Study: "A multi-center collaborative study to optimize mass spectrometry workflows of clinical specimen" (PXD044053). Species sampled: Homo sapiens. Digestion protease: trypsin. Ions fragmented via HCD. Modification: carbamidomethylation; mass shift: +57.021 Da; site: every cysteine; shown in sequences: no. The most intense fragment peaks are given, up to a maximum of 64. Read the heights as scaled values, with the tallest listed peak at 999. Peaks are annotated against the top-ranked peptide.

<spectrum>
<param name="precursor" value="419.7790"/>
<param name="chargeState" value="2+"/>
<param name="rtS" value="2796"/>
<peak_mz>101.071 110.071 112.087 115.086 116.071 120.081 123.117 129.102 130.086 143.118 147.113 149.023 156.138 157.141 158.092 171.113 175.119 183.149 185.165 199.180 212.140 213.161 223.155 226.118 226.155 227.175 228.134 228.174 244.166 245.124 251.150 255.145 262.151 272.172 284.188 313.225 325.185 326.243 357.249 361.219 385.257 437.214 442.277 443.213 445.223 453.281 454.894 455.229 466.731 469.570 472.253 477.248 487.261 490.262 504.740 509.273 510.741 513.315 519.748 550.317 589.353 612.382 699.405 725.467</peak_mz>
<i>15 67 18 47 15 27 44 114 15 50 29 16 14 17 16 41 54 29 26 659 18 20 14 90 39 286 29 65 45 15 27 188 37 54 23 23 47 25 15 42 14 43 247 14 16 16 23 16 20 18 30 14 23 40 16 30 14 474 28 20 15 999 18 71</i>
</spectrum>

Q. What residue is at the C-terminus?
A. It is arginine (R).

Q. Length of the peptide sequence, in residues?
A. Length: 8 residues.

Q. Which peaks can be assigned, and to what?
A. y1 175.119, y2 272.172, y3 385.257, y4 442.277, y5 513.315, y6 612.382, y7 725.467, b2 227.175, b3 326.243, y1-17 158.092, y2-17 255.145, a2 199.180, internal-VA-28 143.118, internal-VA 171.113, internal-IV-28 185.165, internal-IV 213.161, internal-VAG 228.134, immonium R-17 112.087

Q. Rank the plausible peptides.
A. LIVAGLPR
Conf.: 0.99

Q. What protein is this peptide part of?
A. Neogenin (NEO1, Q92859), residues 146 to 153.

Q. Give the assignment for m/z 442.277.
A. At m/z 442.277: y4, corresponding to the last 4 residues (GLPR), charge 1+.

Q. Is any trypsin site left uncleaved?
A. None present.